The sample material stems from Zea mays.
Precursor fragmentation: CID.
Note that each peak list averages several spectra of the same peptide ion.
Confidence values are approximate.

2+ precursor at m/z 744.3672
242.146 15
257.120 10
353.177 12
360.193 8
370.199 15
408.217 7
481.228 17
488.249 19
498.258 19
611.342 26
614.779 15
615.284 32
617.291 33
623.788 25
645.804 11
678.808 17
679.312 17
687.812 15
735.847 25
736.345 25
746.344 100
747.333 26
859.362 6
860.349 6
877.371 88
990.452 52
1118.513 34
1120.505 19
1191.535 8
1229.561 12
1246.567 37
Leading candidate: LQQQLMEEQNAR (0.99)
Chemical formula: C60H102N20O22S
Share of listed intensity explained: 91%
Labelled peaks: {"746.344": "y6", "877.371": "y7", "990.452": "y8", "1246.567": "y10", "1118.513": "y9", "617.291": "y5", "615.284": "y10-NH3++", "611.342": "b5", "736.345": "precursor-NH3++ isotope", "623.788": "y10++", "735.847": "precursor-NH3++", "498.258": "b4", "488.249": "y4", "481.228": "b4-NH3", "679.312": "y11-NH3++", "678.808": "y11-H2O++", "242.146": "b2", "687.812": "y11++", "370.199": "b3", "614.779": "y10-H2O++", "353.177": "b3-NH3", "1229.561": "y10-NH3", "257.120": "QQ internal", "360.193": "y3", "860.349": "y7-NH3", "859.362": "y7-H2O"}